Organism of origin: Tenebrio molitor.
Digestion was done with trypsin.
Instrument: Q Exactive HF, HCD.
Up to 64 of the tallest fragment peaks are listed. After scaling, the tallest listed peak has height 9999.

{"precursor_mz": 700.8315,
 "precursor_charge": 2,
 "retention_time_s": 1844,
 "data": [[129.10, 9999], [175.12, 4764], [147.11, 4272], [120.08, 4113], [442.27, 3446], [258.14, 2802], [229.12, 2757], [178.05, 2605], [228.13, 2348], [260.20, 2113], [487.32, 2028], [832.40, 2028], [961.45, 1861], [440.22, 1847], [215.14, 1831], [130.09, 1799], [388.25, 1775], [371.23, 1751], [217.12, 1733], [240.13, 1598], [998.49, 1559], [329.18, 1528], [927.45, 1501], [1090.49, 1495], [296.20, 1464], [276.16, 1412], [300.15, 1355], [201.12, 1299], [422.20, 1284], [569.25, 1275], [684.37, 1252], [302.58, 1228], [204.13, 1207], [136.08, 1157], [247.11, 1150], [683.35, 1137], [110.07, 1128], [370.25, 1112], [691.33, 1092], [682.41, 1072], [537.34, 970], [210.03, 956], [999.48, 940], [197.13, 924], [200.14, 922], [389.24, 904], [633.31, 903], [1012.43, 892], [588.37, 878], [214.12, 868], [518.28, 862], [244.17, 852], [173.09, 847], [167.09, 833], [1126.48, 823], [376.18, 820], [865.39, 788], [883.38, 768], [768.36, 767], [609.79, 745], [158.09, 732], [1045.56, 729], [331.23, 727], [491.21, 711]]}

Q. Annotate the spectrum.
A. 147.11 (y1) | 276.16 (y2) | 389.24 (y3) | 518.28 (y4) | 633.31 (y5) | 832.40 (y7) | 961.45 (y8) | 1090.49 (y9) | 609.79 (y10(2+)) | 440.22 (b4) | 569.25 (b5) | 768.36 (b7) | 883.38 (b8) | 1012.43 (b9) | 129.10 (y1-H2O) | 130.09 (y1-NH3) | 258.14 (y2-H2O) | 371.23 (y3-H2O) | 422.20 (b4-H2O) | 329.18 (int(AKE))

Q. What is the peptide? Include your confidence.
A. (-17.03)-QAKEEAQDEIEK, probability 0.99

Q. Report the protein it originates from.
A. Dolichol-phosphate mannosyltransferase subunit 1 (GEV33_010239, A0A8J6HF66), residues 874 to 885.

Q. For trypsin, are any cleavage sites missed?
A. The missed-cleavage count is 1, with no cut after K3.

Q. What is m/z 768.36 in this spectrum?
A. mz=768.36; ion=b7; description=the first 7 residues (QAKEEAQ), charge 1+